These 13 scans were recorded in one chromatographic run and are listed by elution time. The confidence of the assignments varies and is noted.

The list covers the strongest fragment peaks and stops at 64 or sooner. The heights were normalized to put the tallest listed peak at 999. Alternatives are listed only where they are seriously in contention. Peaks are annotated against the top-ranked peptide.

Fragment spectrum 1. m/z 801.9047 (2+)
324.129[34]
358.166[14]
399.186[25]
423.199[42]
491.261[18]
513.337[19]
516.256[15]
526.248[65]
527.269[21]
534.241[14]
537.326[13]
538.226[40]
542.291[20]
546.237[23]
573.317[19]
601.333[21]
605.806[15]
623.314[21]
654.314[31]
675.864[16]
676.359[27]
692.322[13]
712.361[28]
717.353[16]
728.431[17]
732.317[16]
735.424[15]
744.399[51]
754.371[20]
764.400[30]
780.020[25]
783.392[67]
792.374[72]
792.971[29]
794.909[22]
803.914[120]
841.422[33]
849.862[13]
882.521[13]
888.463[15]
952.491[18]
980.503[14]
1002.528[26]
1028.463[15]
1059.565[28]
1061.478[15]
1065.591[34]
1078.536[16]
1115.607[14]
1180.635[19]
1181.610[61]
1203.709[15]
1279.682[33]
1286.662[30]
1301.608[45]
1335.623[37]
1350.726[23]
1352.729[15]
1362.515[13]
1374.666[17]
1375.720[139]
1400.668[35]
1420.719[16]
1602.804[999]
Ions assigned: y4 at 526.248, y7 +IQK[+57.0215] at 952.491, y8 +L at 1065.591, y9 +D at 1180.635, y10 +V at 1279.682, y11 +A at 1350.726, y11++ at 675.864, y12++ +H at 744.399, b3 +DHA at 324.129, b4 +V at 423.199, b5 +D at 538.226, b7 +LI at 764.400, b9-H2O at 1059.565, precursor at 1602.804
Best hit: DHAVDLIQK[+57.0215]GYMR, probability 0.55 / DHAVDLIQKGYM[+57.0215]R, probability 0.15 / none of these, probability 0.30
Positional isomers that this scan does not fully resolve.

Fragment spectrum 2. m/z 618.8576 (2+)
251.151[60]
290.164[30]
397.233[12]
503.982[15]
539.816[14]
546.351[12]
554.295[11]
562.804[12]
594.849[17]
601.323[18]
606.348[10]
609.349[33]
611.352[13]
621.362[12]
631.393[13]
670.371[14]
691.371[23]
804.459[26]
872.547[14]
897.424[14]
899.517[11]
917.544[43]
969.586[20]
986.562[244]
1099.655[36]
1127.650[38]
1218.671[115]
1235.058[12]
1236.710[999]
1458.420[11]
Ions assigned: y6 at 691.371, y7 +L at 804.459, y8 +L at 917.544, y9 +S[-18.0106] at 986.562, y10 +L at 1099.655, b2 +HL at 251.151, precursor at 1236.710
Best hit: HLS[-18.0106]LLTTLSNR, probability 0.90
Modifications: dehydration on S3; Error: +1.6 ppm; Protein: Vitamin D-binding protein (GC, P02774)

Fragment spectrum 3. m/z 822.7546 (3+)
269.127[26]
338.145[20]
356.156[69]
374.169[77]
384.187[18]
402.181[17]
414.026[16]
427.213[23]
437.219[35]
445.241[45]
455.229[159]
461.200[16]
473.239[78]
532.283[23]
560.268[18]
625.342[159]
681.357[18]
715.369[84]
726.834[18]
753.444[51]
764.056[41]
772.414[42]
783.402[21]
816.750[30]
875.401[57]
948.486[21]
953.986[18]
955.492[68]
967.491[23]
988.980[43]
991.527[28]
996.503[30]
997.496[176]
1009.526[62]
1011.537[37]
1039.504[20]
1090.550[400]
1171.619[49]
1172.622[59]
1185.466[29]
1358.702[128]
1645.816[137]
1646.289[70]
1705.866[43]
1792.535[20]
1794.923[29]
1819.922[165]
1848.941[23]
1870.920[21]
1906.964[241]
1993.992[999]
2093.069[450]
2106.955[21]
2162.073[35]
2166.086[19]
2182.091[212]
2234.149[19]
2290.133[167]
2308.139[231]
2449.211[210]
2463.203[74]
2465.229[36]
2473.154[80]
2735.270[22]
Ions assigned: none made
Best hit: none found

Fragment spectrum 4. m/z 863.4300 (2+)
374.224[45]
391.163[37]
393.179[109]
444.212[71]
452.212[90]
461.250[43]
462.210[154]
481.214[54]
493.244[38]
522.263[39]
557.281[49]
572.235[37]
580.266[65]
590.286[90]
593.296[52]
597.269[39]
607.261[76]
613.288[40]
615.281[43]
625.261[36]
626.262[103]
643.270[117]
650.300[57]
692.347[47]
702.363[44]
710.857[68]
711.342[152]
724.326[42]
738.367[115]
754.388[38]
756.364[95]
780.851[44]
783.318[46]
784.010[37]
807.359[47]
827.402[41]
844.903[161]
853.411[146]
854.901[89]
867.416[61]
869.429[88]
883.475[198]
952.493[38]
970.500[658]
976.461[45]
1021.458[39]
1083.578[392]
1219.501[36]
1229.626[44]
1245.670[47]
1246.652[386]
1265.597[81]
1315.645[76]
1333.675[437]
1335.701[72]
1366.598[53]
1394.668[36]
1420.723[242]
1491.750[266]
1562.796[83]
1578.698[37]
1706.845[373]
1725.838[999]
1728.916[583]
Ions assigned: y3 +QWK at 461.250, y4 +E at 590.286, y7 +LT[-18.0106]P at 883.475, y8 +S at 970.500, y9 +L at 1083.578, y10 +Y at 1246.652, y11 +S at 1333.675, y12 +S at 1420.723, y12++ at 710.857, y13 +A at 1491.750, y14 +A at 1562.796, b4 at 393.179, b6 +SY at 643.270, b7 +L at 756.364, b12 at 1265.597, y8-H2O at 952.493, y10-NH3 at 1229.626, y11-H2O at 1315.645, b6-H2O at 625.261, a6 at 615.281, precursor-NH3++ at 854.901
Best hit: YAASSYLSLT[-18.0106]PEQWK, probability 0.65 / YAASSYLSLTPE[-18.0106]QWK, probability 0.15 / YAASSYLS[-18.0106]LTPEQWK, probability 0.05 / none of these, probability 0.15
Positional isomers that this scan does not fully resolve.

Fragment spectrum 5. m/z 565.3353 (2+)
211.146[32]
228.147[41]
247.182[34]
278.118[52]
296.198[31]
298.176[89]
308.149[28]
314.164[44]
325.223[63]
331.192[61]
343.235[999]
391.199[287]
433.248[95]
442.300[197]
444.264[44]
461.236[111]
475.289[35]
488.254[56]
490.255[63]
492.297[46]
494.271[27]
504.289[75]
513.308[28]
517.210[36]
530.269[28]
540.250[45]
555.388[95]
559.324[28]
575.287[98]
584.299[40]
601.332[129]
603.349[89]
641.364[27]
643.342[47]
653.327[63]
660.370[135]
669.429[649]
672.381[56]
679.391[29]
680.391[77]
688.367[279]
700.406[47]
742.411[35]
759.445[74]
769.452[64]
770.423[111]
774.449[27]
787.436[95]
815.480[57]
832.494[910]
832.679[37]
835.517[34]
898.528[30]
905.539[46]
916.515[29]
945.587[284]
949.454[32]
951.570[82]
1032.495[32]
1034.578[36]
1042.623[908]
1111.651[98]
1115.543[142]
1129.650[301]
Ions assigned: y3 +PVK at 343.235, y4 +V at 442.300, y5 +L at 555.388, y6 +N at 669.429, y7 +Y at 832.494, y8 +I at 945.587, y9 +P at 1042.623, b3 +SPI at 298.176, b4 +Y at 461.236, b5 +N at 575.287, b6 +L at 688.367, b7 +V at 787.436, y3-H2O at 325.223, y9-NH3++ at 513.308, a4 at 433.248, a6 at 660.370, a7 at 759.445, int. PI at 211.146, int. VPV at 296.198, int. IYN at 391.199, int. PIYN at 488.254, int. PIYNL at 601.332, int. PIYNLV at 700.406
Best hit: SPIYNLVPVK, probability 0.99
Modifications: none; Error: +1.5 ppm; Protein: Complement component C9 (C9, P02748)

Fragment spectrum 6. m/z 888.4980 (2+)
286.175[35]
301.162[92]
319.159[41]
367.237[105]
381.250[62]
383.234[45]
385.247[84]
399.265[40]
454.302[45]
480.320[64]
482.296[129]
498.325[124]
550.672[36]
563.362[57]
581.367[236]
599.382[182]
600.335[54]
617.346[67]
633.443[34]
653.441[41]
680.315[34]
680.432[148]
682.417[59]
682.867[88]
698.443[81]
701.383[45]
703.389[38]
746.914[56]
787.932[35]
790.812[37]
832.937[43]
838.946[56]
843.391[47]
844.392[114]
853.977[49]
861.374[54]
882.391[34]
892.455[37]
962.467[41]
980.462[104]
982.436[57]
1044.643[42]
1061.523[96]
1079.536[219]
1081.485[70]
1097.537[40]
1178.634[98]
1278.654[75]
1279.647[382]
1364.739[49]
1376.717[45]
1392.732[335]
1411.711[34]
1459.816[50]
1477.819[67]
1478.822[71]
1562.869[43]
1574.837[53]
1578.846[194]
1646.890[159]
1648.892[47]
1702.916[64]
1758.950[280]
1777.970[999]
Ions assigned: y5 at 617.346, y11 at 1278.654, y15++ at 838.946, b3 +VVS at 286.175, b4 +V at 385.247, b5 +L at 498.325, b6 +T at 599.382, b7 +V at 698.443, y8-NH3 at 962.467, y9-NH3 at 1061.523, b4-H2O at 367.237, b5-H2O at 480.320, b6-H2O at 581.367, b7-H2O at 680.432
Best hit: VVSVLTVVHQD[-18.0106]WLNGK, probability 0.20 / VVSVLT[-18.0106]VVHQDWLNGK, probability 0.10 / none of these, probability 0.70
Positional isomers that this scan does not fully resolve.

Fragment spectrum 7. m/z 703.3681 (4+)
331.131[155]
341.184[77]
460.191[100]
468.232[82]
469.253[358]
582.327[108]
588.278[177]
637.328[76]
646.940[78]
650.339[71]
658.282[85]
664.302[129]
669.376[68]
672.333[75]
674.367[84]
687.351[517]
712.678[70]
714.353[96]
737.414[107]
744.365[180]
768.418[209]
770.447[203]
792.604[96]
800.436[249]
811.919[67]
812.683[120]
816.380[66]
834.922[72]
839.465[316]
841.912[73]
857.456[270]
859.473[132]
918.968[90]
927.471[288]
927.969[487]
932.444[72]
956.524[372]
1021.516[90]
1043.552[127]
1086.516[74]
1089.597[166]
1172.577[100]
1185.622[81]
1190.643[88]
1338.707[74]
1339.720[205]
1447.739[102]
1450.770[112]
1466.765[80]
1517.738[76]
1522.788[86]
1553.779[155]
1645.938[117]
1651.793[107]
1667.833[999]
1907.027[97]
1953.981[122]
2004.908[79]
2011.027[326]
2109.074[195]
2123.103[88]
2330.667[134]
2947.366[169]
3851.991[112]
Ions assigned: y12 at 1466.765, y13 +S at 1553.779, y14++ +D at 834.922, y16++ +SV at 927.969, y18 +GV at 2011.027, b5 at 588.278, b6 +V at 687.351, b7 +L at 800.436, b8 +G at 857.456, b9 +V at 956.524, b10 +S at 1043.552, b18 at 1953.981, y4-H2O at 469.253, y5-H2O at 582.327, y6-H2O at 768.418, y7-H2O at 839.465, y9-H2O at 1089.597, y10-H2O at 1190.643, y11-NH3 at 1338.707, y14-NH3 at 1651.793, y16-H2O++ at 918.968, int. LGC[+57.0215]E at 460.191
Best hit: KLGC[+57.0215]EVLGVSVDSQ[-17.0265]FTHLAWINTPR, probability 0.30 / none of these, probability 0.70

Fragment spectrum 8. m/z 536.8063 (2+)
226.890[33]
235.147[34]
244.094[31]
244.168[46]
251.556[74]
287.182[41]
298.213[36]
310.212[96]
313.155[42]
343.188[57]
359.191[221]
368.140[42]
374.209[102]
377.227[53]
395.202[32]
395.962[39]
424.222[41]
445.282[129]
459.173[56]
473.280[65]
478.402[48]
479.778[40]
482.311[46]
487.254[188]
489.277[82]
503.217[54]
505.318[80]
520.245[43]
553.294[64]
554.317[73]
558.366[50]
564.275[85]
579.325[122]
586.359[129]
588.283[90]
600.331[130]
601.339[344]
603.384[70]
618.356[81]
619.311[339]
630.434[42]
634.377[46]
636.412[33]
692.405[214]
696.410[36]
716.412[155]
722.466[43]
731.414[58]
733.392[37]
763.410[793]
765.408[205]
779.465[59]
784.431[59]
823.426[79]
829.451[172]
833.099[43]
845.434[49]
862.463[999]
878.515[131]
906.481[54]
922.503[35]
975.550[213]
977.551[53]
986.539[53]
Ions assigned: y2 +PK at 244.168, y3 +D at 359.191, y4 +Q at 487.254, y5 +I at 600.331, y6 +Y at 763.410, y7 +V at 862.463, y8 +L at 975.550, b3 +PLV at 310.212, b4 +Y at 473.280, b5 +I at 586.359, b7 +QD at 829.451, y7-NH3 at 845.434, b6-H2O at 696.410, a4 at 445.282, a5 at 558.366, int. QD at 244.094
Best hit: PLVYIQDPK, probability 0.99
Modifications: none; Error: +1.5 ppm; Protein: Alpha-2-macroglobulin (A2M, P01023)

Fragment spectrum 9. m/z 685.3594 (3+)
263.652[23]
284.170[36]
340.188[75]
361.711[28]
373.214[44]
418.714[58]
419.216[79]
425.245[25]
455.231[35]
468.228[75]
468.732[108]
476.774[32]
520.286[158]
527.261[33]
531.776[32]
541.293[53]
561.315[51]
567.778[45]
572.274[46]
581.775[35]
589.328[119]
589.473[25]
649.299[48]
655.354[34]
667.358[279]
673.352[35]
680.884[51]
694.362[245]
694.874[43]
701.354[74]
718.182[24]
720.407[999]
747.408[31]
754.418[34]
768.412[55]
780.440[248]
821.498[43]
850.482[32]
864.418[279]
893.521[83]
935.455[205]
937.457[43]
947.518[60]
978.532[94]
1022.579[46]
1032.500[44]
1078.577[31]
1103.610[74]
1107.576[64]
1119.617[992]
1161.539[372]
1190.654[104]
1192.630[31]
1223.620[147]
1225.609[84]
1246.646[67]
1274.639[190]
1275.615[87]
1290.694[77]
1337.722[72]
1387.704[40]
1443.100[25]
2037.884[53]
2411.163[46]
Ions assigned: none made
Best hit: no confident match

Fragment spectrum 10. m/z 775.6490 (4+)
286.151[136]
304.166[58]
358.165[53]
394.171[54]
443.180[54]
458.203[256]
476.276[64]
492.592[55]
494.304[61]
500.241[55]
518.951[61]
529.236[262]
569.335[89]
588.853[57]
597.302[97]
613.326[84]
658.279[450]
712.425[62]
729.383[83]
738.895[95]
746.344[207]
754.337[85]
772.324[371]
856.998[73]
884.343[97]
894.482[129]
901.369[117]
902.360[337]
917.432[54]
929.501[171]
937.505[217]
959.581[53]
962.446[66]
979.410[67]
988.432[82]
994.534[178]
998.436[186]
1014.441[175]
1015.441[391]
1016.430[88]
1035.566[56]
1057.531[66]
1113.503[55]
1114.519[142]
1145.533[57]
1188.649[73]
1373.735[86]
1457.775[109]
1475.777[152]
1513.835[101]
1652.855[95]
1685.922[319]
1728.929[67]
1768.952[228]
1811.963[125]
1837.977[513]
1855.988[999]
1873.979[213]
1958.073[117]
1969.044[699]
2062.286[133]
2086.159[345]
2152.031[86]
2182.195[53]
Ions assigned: none made
Best hit: no peptide assigned

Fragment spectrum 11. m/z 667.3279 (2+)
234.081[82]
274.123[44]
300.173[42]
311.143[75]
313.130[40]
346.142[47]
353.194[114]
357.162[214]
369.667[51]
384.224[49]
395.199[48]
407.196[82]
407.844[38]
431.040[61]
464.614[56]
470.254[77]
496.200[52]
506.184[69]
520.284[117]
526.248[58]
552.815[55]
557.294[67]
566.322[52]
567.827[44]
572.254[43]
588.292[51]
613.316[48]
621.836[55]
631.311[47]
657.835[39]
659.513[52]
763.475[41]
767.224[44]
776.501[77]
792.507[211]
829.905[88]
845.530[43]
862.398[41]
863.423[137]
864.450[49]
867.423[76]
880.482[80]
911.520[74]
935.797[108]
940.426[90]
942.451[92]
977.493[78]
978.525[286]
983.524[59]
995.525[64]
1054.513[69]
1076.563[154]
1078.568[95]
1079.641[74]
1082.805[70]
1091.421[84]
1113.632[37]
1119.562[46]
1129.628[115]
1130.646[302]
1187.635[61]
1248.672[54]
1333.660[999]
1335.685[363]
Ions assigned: y3 +MEK at 407.196, y4 +I at 520.284, y8 at 977.493, y9 +V at 1076.563, b3 +PC[+57.0215]V at 357.162, y5-H2O at 631.311
Best hit: PC[+57.0215]VISQEIMEK, probability 0.65 / none of these, probability 0.35

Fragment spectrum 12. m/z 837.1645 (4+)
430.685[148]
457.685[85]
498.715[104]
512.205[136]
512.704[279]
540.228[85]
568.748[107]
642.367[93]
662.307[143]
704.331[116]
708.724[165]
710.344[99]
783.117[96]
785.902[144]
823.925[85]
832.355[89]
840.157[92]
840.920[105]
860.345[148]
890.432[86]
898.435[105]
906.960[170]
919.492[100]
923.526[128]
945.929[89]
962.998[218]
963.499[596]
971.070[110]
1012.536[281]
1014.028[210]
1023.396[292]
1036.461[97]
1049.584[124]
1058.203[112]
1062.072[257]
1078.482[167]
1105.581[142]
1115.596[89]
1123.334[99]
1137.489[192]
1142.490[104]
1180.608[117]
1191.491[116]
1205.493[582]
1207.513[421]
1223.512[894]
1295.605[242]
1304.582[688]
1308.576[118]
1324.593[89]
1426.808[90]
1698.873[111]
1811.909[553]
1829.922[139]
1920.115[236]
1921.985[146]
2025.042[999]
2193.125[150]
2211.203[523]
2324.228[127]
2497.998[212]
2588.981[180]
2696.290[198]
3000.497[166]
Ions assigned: y15 at 1811.909, y16++ +L at 962.998, y17++ +V at 1012.536, y18++ +V at 1062.072, y19++ +S at 1105.581, b7 at 860.345, b8 +Y at 1023.396, b8++ at 512.205, b9++ +L at 568.748, b10 +S at 1223.512, y10-NH3 at 1180.608, y14-NH3++ at 840.920, y19-NH3 at 2193.125, b10-H2O at 1205.493, b11-H2O at 1304.582
Best hit: RMPC[+57.0215]AEDYLSVVLNQLC[+57.0215]VLHEKTP[+15.9949]VSDR, probability 0.25 / RMPC[+57.0215]AEDYLSVVLNQLC[+57.0215]VLH[+15.9949]EKTPVSDR, probability 0.10 / none of these, probability 0.65
Positional isomers that this scan does not fully resolve.

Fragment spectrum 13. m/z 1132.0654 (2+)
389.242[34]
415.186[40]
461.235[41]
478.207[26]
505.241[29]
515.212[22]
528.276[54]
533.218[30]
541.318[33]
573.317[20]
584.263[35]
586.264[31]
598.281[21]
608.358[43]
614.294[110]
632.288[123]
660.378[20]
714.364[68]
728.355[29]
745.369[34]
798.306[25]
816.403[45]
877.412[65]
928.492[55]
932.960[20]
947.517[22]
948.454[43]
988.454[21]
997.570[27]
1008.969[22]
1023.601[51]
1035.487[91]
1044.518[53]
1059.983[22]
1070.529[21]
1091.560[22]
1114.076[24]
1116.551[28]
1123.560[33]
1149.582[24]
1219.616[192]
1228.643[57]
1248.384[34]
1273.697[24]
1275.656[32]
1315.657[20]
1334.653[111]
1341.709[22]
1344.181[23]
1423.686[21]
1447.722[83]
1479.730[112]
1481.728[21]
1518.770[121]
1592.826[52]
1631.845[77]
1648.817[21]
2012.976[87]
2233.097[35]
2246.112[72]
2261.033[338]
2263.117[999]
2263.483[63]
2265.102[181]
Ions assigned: y4 at 415.186, y5 +I at 528.276, y6 +W at 714.364, y7 +Y at 877.412, y8 +A at 948.454, y9 +S at 1035.487, y11 +AL at 1219.616, y12 +D at 1334.653, y13 +L at 1447.722, y14 +A at 1518.770, y15 +I at 1631.845, b5 at 533.218, b6 +V at 632.288, b7 +I at 745.369, b8 +A at 816.403, b10 +LD at 1044.518, b12 +AL at 1228.643, b13 +S at 1315.657, b5-H2O at 515.212, b7-NH3 at 728.355, precursor-NH3++ at 1123.560, precursor at 2263.117
Best hit: STQDTVIALDALSAYWIASHT, probability 0.99
Modifications: none; Error: -0.3 ppm

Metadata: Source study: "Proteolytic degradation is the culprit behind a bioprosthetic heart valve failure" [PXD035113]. Sample from Homo sapiens. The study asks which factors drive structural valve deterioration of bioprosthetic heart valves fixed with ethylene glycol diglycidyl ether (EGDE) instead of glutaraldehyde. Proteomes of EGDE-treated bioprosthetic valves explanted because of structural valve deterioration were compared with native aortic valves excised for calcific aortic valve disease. The protease here was trypsin. Mass spectrometer: maXis.